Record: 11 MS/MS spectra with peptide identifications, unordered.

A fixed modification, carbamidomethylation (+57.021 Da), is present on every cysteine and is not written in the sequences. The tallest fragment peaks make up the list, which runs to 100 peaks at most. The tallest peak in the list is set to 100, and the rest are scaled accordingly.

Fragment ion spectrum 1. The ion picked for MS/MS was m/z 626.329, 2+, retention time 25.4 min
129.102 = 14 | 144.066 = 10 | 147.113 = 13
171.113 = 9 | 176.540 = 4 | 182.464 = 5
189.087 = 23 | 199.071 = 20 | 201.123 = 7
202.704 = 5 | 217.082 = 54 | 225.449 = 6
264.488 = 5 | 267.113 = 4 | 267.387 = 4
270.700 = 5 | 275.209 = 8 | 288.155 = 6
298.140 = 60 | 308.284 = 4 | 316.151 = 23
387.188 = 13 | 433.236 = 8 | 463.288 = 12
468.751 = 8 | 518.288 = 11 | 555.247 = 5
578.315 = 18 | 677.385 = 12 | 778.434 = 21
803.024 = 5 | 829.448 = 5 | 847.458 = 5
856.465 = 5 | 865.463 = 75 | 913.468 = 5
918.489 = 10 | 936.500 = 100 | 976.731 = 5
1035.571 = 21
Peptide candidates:
1. DTVASTVDSTKK (90%)
Ion assignments:
129.10 → y1-H2O
147.11 → y1
171.11 → int. VA
189.09 → a2
199.07 → b2-H2O
201.12 → int. TV
217.08 → b2
275.21 → y2
288.16 → a3
298.14 → b3-H2O
316.15 → b3
387.19 → b4
433.24 → y8(2+)
463.29 → y4
468.75 → y9(2+)
518.29 → y10(2+)
578.32 → y5
677.39 → y6
778.43 → y7
847.46 → y8-H2O
865.46 → y8
918.49 → y9-H2O
936.50 → y9
1035.57 → y10

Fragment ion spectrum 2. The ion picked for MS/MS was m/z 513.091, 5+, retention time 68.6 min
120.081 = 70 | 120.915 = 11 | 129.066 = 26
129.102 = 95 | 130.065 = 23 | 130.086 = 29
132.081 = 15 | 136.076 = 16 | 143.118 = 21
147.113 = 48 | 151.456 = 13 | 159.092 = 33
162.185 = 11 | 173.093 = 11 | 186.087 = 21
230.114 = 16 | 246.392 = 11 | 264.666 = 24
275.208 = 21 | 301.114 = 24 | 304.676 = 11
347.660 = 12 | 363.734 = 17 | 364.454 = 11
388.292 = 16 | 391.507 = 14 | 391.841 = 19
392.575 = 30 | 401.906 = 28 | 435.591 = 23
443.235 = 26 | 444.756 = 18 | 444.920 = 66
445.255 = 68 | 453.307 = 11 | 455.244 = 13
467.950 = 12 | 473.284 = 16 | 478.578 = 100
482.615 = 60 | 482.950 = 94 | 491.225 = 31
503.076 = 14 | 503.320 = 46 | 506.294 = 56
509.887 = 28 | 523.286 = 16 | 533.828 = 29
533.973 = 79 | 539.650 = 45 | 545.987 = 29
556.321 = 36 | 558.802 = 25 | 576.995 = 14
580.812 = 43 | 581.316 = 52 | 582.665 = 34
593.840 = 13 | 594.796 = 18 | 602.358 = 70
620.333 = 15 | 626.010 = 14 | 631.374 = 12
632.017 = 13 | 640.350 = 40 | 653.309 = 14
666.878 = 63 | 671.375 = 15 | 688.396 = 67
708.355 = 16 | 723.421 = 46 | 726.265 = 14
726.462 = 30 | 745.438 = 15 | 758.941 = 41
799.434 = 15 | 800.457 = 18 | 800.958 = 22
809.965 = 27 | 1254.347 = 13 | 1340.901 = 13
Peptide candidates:
1. TRGQLIQRLHELATQQGQDLKK (99%)
Ion assignments:
129.10 → y1-H2O
130.09 → y1-NH3
147.11 → y1
275.21 → y2
301.11 → int. GQD
388.29 → y3
401.91 → b10(3+)
443.24 → b4
444.92 → b11(3+)
445.26 → b11(3+) M+1
482.62 → b12(3+)
482.95 → b12(3+) M+1
503.32 → y4
506.29 → b13(3+)
523.29 → y9(2+)
533.83 → b9(2+)
556.32 → b5
558.80 → y10(2+)
582.67 → b15(3+)
593.84 → b10-NH3(2+)
602.36 → b10(2+)
631.37 → y5
666.88 → b11(2+)
671.38 → y6-NH3
688.40 → y6
723.42 → b12(2+)
758.94 → b13(2+)
799.43 → y7-NH3
800.46 → b14-H2O(2+)
800.96 → b14-NH3(2+)

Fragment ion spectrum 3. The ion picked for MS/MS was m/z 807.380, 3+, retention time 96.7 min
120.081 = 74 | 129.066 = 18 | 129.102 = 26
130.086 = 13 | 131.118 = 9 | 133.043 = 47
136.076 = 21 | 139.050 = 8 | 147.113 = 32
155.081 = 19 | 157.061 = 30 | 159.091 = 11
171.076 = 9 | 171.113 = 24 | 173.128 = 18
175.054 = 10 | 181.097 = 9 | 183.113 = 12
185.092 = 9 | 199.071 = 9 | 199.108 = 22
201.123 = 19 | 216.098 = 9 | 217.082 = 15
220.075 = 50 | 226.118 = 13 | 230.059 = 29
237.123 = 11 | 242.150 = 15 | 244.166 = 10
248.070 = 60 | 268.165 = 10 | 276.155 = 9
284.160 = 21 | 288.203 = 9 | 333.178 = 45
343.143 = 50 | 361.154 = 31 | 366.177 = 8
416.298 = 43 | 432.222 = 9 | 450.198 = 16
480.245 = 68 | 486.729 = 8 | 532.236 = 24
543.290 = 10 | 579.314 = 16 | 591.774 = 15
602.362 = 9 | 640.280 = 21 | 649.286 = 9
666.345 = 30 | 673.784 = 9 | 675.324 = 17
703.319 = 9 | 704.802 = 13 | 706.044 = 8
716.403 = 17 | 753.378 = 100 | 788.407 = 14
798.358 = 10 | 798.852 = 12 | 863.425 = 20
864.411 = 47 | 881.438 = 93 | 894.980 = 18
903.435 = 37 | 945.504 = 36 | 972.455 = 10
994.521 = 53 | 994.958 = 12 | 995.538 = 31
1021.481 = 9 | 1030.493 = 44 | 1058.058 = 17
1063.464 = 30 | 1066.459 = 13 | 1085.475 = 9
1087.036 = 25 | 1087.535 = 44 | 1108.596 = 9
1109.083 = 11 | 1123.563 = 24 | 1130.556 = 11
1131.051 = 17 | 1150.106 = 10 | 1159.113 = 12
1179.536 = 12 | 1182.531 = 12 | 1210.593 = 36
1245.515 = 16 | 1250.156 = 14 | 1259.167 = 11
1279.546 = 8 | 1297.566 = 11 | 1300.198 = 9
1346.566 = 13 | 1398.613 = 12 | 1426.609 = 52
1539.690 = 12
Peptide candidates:
1. CSIASRIDCFSEIQSSVFGEK (99%)
Ion assignments:
120.08 → F immonium
129.10 → y1-H2O
130.09 → y1-NH3
133.04 → a1
147.11 → y1
173.13 → int. SI-CO
183.11 → int. SI-H2O
199.07 → int. SE-H2O
201.12 → int. SI
216.10 → int. QS
217.08 → int. SE
220.08 → a2
230.06 → b2-H2O
242.15 → int. IQ
248.07 → b2
276.16 → y2
333.18 → y3
343.14 → b3-H2O
361.15 → b3
480.25 → y4
532.24 → b9(2+)
579.31 → y5
640.28 → b11-H2O(2+)
649.29 → b11(2+)
666.35 → y6
675.32 → b6
704.80 → b12-H2O(2+)
753.38 → y7
788.41 → b7
863.43 → y8-H2O
864.41 → y8-NH3
881.44 → y8
903.44 → b8
994.52 → y9
1021.48 → y18-H2O(2+)
1030.49 → y18(2+)
1063.46 → b9
1087.04 → y19(2+)
1087.54 → y19(2+) M+1
1123.56 → y10
1130.56 → y20(2+)
1131.05 → y20(2+) M+1
1210.59 → y11
1279.55 → b11-H2O
1297.57 → b11
1398.61 → a12
1426.61 → b12
1539.69 → b13

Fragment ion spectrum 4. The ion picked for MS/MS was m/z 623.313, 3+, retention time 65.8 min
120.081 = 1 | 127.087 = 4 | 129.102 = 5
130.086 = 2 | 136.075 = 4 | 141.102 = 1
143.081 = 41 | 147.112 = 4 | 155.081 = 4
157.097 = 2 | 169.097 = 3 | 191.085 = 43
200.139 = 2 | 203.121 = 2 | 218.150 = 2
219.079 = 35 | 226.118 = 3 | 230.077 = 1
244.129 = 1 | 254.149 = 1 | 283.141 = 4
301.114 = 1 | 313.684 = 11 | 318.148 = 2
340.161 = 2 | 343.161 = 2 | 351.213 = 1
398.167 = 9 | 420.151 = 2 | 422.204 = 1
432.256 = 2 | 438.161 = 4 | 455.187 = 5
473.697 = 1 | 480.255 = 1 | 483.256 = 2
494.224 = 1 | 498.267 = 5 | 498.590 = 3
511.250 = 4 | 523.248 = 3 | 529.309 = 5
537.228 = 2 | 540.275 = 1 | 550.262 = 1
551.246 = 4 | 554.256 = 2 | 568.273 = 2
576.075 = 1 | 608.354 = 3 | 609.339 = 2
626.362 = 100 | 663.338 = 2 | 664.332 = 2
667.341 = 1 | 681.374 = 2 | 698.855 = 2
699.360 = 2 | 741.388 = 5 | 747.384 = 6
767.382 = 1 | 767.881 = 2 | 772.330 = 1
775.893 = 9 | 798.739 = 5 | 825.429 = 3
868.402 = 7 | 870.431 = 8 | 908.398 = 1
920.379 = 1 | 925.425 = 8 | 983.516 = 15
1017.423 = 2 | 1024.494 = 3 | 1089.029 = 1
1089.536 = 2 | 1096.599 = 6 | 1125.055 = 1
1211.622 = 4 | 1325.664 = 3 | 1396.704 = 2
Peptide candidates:
1. SMVGPANDILEDPPREK (99%)
Ion assignments:
127.09 → int. GP-CO
129.10 → y1-H2O
130.09 → y1-NH3
141.10 → int. PA-CO
147.11 → y1
155.08 → int. GP
157.10 → int. VG
169.10 → int. PA
191.09 → a2
219.08 → b2
226.12 → int. GPA
230.08 → int. ND
254.15 → int. VGP
283.14 → int. PAN
301.11 → int. AND
313.68 → y5(2+)
318.15 → b3
340.16 → int. GPAN
343.16 → int. NDI
351.21 → int. PPR
398.17 → int. PAND
432.26 → y3
480.26 → int. PPRE
483.26 → y8-H2O(2+)
511.25 → int. PANDI
529.31 → y4
608.35 → y5-H2O
609.34 → y5-NH3
626.36 → y5
663.34 → y11(2+)
698.86 → y12(2+)
699.36 → y12(2+) M+1
741.39 → y6
747.38 → y13(2+)
767.38 → y14-NH3(2+)
767.88 → y14-NH3(2+) M+1
772.33 → b8
775.89 → y14(2+)
825.43 → y15(2+)
870.43 → y7
983.52 → y8
1096.60 → y9
1211.62 → y10
1325.66 → y11
1396.70 → y12

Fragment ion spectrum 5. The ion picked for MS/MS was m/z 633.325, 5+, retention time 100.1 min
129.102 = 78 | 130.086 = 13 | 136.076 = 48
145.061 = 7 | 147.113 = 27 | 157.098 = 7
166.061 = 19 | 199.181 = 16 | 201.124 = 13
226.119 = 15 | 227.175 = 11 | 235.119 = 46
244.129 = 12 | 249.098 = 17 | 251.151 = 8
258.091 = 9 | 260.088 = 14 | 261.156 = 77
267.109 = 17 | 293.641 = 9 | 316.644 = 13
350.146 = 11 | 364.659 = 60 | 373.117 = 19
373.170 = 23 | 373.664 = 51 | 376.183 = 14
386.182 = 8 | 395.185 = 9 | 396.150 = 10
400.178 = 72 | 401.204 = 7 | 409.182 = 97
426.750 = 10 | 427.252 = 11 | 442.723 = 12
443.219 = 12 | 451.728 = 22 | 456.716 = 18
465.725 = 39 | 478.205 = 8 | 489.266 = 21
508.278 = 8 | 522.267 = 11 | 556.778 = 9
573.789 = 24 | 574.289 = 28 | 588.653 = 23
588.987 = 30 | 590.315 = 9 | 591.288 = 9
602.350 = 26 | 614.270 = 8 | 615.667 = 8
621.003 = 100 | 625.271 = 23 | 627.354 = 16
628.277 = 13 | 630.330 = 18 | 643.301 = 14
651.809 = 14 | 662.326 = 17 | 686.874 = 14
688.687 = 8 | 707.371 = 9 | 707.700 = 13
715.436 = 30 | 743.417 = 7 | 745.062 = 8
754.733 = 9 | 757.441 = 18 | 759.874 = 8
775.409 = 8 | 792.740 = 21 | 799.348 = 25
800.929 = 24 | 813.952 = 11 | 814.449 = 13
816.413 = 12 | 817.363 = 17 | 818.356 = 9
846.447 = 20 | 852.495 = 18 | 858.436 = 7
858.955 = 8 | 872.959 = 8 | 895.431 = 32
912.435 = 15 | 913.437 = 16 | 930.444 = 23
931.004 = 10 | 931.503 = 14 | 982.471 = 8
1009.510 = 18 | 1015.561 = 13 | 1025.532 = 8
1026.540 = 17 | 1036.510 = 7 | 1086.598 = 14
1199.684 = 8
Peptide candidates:
1. EHEVHNALLSGDPHDQLAIAYHLIIDNK (99%)
Ion assignments:
129.10 → y1-H2O
130.09 → y1-NH3
136.08 → Y immonium
145.06 → int. SG
147.11 → y1
199.18 → int. LL-CO
201.12 → int. LS
227.18 → int. LL
235.12 → int. PH
244.13 → y2-NH3
249.10 → b2-H2O
251.15 → int. HL
260.09 → int. SGD
261.16 → y2
267.11 → b2
316.64 → b5(2+)
350.15 → int. DPH
364.66 → b6-H2O(2+)
373.17 → int. LSGD
373.66 → b6(2+)
376.18 → y3
396.15 → b3
400.18 → b7-H2O(2+)
409.18 → b7(2+)
426.75 → y7(2+)
427.25 → y7(2+) M+1
456.72 → b8-H2O(2+)
465.73 → b8(2+)
478.21 → int. PHDQ
489.27 → y4
508.28 → y8(2+)
522.27 → b9(2+)
556.78 → b10-H2O(2+)
588.65 → y15(3+)
588.99 → y15(3+) M+1
591.29 → int. PHDQL
602.35 → y5
614.27 → b5-H2O
621.00 → y16(3+)
627.35 → y11-NH3(2+)
643.30 → b12-NH3(2+)
651.81 → b12(2+)
662.33 → int. PHDQLA
707.37 → y19(3+)
707.70 → y19(3+) M+1
715.44 → y6
745.06 → y20(3+)
799.35 → b7-H2O
813.95 → y14(2+)
814.45 → y14(2+) M+1
817.36 → b7
852.50 → y7
912.44 → b8-H2O
913.44 → b8-H2O M+1
930.44 → b8
931.00 → y16(2+)
931.50 → y16(2+) M+1
982.47 → b18(2+)
1015.56 → y8
1086.60 → y9
1199.68 → y10

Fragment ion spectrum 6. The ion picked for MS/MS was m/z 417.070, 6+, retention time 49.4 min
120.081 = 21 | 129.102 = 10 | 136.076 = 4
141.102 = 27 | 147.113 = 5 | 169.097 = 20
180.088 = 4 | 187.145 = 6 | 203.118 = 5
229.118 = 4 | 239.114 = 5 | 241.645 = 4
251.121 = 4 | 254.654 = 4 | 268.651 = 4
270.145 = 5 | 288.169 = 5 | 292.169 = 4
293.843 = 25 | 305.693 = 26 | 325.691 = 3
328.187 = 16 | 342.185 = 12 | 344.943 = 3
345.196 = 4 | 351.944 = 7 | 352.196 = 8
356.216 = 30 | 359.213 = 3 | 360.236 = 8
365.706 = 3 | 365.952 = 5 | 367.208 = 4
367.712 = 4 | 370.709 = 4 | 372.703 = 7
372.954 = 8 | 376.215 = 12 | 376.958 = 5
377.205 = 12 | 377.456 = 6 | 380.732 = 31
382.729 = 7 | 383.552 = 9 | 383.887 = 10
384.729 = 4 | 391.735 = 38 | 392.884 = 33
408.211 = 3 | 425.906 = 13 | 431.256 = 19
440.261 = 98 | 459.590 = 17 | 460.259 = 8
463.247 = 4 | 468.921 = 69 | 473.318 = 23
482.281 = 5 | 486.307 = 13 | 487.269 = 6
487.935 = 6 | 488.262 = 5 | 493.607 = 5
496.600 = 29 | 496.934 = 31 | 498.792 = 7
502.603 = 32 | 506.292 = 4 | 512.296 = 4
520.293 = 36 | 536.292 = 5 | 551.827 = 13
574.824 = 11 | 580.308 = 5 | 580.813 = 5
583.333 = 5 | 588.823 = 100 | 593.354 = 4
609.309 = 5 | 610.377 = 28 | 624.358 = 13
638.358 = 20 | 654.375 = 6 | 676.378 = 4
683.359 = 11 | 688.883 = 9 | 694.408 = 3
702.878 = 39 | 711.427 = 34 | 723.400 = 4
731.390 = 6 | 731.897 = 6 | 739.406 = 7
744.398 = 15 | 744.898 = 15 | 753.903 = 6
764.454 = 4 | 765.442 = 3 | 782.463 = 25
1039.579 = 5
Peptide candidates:
1. HRELFLSRHVETLPATHIRGK (99%)
Ion assignments:
120.08 → F immonium
129.10 → y1-H2O
141.10 → int. PA-CO
147.11 → y1
169.10 → int. PA
229.12 → int. VE
239.11 → int. TH
268.65 → b4(2+)
270.15 → int. PAT
293.84 → y8(3+)
305.69 → y5(2+)
342.19 → b5(2+)
352.20 → int. THI
356.22 → y6(2+)
360.24 → y3
382.73 → y7-H2O(2+)
391.74 → y7(2+)
392.88 → b9(3+)
425.91 → b10(3+)
431.26 → y8-H2O(2+)
440.26 → y8(2+)
468.92 → b11(3+)
473.32 → y4
502.60 → b12(3+)
520.29 → b8(2+)
536.29 → b4
580.31 → b9-NH3(2+)
580.81 → b9-NH3(2+) M+1
588.82 → b9(2+)
593.35 → y5-NH3
610.38 → y5
638.36 → b10(2+)
683.36 → b5
702.88 → b11(2+)
711.43 → y6
744.40 → b12-H2O(2+)
744.90 → b12-H2O(2+) M+1
764.45 → y7-H2O
765.44 → y7-NH3
782.46 → y7
1039.58 → b8

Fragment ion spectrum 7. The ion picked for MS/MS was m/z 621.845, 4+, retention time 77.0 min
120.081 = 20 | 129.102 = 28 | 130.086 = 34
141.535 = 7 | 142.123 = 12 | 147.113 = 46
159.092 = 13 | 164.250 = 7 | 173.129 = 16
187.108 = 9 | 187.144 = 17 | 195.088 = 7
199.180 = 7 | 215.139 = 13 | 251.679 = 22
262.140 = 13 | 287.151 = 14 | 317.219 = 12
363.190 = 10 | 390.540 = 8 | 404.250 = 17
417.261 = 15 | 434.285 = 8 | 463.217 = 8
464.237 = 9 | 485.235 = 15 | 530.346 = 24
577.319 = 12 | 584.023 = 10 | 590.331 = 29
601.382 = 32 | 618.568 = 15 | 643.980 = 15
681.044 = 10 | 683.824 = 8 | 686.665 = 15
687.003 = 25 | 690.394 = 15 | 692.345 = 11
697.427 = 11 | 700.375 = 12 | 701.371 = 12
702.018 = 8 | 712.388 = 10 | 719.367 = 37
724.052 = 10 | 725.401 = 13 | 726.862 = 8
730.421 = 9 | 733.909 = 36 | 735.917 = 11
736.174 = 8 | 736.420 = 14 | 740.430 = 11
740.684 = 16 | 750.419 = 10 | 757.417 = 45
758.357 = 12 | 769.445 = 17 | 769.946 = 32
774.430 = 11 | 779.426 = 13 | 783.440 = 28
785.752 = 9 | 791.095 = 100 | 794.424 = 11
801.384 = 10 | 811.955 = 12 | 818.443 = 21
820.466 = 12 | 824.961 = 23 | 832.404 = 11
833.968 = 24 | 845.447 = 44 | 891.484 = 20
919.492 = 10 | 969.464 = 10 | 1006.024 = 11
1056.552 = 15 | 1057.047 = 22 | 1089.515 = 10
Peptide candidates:
1. ITTQQRPVRAVESVTVEWSGIK (99%)
Ion assignments:
129.10 → y1-H2O
130.09 → y1-NH3
147.11 → y1
159.09 → W immonium
187.11 → int. SV
187.14 → a2
215.14 → b2
287.15 → y5-NH3(2+)
317.22 → y3
404.25 → y4
590.33 → y5
681.04 → y18(3+)
690.39 → b12(2+)
701.37 → y6-H2O
719.37 → y6
725.40 → b13-NH3(2+)
733.91 → b13(2+)
757.42 → y20(3+)
774.43 → b14-H2O(2+)
783.44 → b14(2+)
791.10 → y21(3+)
818.44 → y7
824.96 → b15-H2O(2+)
833.97 → b15(2+)
919.49 → y8

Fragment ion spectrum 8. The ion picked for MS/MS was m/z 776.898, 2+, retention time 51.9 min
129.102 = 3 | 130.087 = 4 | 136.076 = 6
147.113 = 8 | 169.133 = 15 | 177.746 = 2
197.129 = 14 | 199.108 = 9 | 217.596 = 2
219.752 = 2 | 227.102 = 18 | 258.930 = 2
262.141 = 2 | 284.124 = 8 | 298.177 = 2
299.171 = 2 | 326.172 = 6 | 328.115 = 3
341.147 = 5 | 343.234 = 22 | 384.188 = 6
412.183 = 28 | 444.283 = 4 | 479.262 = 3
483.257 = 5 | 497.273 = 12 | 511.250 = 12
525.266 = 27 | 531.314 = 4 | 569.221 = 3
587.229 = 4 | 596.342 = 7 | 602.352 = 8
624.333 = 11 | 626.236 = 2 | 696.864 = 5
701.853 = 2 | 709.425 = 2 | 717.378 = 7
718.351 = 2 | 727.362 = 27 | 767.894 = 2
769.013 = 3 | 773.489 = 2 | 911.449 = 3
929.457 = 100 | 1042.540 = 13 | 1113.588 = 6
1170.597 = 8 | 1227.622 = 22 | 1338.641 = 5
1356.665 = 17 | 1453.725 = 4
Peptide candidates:
1. VPEGGAIPDDASTPVK (99%)
Ion assignments:
129.10 → y1-H2O
130.09 → y1-NH3
147.11 → y1
169.13 → a2
197.13 → b2
199.11 → int. TP
227.10 → int. PE
284.12 → int. PEG
298.18 → a3
299.17 → int. GGAI
326.17 → b3
328.12 → int. PDD
341.15 → int. PEGG
343.23 → y3
412.18 → int. PEGGA
444.28 → y4
483.26 → a6
511.25 → b6
525.27 → int. PEGGAI
531.31 → y5
587.23 → int. PDDAST
596.34 → a7
602.35 → y6
624.33 → b7
717.38 → y7
718.35 → y15-H2O(2+)
727.36 → y15(2+)
767.89 → parent-H2O(2+)
911.45 → y9-H2O
929.46 → y9
1042.54 → y10
1113.59 → y11
1170.60 → y12
1227.62 → y13
1356.67 → y14
1453.73 → y15

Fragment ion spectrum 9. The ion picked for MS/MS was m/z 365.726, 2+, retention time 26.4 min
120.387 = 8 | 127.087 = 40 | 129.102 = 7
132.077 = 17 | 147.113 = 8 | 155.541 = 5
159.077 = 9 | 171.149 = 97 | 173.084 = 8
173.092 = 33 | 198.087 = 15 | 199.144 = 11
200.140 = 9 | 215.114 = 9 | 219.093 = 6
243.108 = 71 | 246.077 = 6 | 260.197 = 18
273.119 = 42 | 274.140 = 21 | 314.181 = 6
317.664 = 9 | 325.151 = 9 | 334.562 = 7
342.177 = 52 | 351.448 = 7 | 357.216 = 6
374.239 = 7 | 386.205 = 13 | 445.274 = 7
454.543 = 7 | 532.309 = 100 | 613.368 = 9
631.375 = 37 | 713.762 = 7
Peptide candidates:
1. VVSANLK (99%)
Ion assignments:
129.10 → y1-H2O
147.11 → y1
159.08 → int. SA
171.15 → a2
199.14 → b2
260.20 → y2
273.12 → int. SAN
357.22 → b4
374.24 → y3
386.21 → int. SANL
445.27 → y4
532.31 → y5
613.37 → y6-H2O
631.38 → y6

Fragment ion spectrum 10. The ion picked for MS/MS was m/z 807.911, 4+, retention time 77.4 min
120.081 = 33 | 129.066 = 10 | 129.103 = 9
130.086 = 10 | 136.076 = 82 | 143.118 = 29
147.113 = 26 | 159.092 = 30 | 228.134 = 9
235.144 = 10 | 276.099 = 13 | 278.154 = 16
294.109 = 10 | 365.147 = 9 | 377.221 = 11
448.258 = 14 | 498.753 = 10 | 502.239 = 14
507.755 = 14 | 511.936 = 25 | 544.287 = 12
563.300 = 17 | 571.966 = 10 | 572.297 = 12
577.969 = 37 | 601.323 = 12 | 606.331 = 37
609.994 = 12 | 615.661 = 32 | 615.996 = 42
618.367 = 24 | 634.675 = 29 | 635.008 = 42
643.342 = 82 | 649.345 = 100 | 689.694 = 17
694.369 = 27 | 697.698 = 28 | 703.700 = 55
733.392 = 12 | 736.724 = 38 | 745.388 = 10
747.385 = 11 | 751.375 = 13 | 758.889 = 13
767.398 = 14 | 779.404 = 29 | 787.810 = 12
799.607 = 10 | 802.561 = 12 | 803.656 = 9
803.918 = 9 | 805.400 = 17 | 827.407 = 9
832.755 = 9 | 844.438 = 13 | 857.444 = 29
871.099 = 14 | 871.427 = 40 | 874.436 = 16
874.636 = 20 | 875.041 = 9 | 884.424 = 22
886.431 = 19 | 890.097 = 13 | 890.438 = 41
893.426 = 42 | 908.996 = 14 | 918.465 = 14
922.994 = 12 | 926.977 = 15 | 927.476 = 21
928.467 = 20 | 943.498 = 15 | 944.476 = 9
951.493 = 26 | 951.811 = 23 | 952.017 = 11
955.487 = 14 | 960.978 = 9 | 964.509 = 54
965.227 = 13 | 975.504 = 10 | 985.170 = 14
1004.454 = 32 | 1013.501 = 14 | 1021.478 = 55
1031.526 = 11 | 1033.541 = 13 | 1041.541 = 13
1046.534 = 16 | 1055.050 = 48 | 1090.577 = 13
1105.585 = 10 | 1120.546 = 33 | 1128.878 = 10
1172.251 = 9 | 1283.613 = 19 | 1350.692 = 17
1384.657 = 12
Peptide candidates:
1. (+42.01)-ANRGGPARRVPETEPTITYVQCDGLAVMK (99%)
Ion assignments:
129.10 → y1-H2O
130.09 → y1-NH3
136.08 → Y immonium
147.11 → y1
228.13 → int. VQ
278.15 → y2
377.22 → y3
448.26 → y4
502.24 → y9-H2O(2+)
511.94 → b14(3+)
544.29 → b15(3+)
577.97 → b16(3+)
615.66 → b17(3+)
616.00 → b17(3+) M+1
618.37 → y6
643.34 → b12-H2O(2+)
649.35 → b18(3+)
694.37 → b13-NH3(2+)
703.70 → b19(3+)
733.39 → y7
736.72 → b20(3+)
758.89 → b14-NH3(2+)
767.40 → b14(2+)
779.40 → b21(3+)
803.66 → parent-NH3(4+)
805.40 → b8-NH3
832.76 → b22(3+)
857.44 → b16-H2O(2+)
871.10 → b23(3+)
871.43 → b23(3+) M+1
890.10 → b24(3+)
890.44 → b24(3+) M+1
893.43 → y8
922.99 → b17(2+)
951.49 → b26(3+)
964.51 → b18-H2O(2+)
1004.45 → y9-NH3
1021.48 → y9
1046.53 → b19-NH3(2+)
1055.05 → b19(2+)
1120.55 → y10
1283.61 → y11
1384.66 → y12

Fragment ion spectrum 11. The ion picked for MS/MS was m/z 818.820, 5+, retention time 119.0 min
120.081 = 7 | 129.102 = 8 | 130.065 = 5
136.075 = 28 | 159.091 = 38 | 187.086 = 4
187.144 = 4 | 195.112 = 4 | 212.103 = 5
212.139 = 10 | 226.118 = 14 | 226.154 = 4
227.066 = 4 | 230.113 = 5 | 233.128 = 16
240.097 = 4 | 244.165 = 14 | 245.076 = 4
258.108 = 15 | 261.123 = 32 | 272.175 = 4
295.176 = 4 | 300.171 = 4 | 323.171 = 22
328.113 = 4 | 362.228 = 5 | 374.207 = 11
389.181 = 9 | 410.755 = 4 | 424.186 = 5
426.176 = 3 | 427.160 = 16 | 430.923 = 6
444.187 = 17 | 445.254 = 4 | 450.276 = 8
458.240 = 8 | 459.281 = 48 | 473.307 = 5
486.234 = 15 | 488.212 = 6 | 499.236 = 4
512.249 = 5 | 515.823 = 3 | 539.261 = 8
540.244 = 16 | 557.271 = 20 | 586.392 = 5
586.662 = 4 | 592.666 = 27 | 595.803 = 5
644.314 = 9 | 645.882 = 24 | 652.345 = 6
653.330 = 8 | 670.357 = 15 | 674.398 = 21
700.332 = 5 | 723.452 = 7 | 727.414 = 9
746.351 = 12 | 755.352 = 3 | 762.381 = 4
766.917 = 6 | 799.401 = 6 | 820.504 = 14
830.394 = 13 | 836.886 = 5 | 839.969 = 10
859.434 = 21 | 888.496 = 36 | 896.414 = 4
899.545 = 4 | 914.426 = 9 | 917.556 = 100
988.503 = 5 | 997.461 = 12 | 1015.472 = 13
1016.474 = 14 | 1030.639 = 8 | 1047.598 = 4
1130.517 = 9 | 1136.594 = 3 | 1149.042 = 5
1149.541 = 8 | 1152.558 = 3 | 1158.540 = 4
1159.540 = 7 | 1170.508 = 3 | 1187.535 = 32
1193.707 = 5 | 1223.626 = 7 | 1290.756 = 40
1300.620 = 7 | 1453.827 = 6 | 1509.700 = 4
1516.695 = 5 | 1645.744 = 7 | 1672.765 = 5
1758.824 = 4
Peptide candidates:
1. QEWLIEDTIGNWWRPNFEPPQYPYIPPHITKPK (99%)
Ion assignments:
120.08 → F immonium
129.10 → y1-H2O
136.08 → Y immonium
159.09 → W immonium
195.11 → int. PP
212.10 → int. PN
226.12 → int. PQ
226.15 → y2-H2O
227.07 → int. ED-H2O
230.11 → a2
233.13 → int. YP-CO
240.10 → b2-H2O
244.17 → y2
245.08 → int. ED
258.11 → b2
261.12 → int. YP
272.18 → int. WL-CO
300.17 → int. WL
323.17 → int. PPQ
362.23 → y6(2+)
374.21 → int. PYI
389.18 → int. PQY
410.76 → y7(2+)
424.19 → int. YPY
426.18 → b3-H2O
427.16 → b3-NH3
430.92 → y11(3+)
444.19 → b3
445.25 → int. IPPH
450.28 → y8-H2O(2+)
459.28 → y8(2+)
473.31 → y4
486.23 → int. PPQY
488.21 → int. PNFE
515.82 → y9(2+)
539.26 → b4-H2O
540.24 → b4-NH3
557.27 → b4
586.39 → y5
592.67 → y15(3+)
645.88 → y11(2+)
652.35 → b5-H2O
653.33 → b5-NH3
670.36 → b5
674.40 → int. PPHITK
723.45 → y6
727.41 → y12(2+)
746.35 → int. PPQYPY
762.38 → int. PQYPYI
799.40 → b6
820.50 → y7
839.97 → y14(2+)
888.50 → y15(2+)
896.41 → b7-H2O
899.55 → y8-H2O
914.43 → b7
917.56 → y8
997.46 → b8-H2O
1015.47 → b8
1016.47 → b8 M+1
1030.64 → y9
1149.04 → b18-H2O(2+)
1149.54 → b18-NH3(2+)
1193.71 → y10
1290.76 → y11
1453.83 → y12

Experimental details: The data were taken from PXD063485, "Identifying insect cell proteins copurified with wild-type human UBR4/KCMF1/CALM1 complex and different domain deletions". organism=Trichoplusia ni. Recorded for this sample: strain: High Five cells; material: purified recombinant human UBR4/KCMF1/CALM1 complex with copurified insect proteins; extract: HisTrap affinity and size-exclusion purification. Digestion protease: trypsin. Tandem mass spectra were obtained on Orbitrap Exploris 480 by means of HCD fragmentation.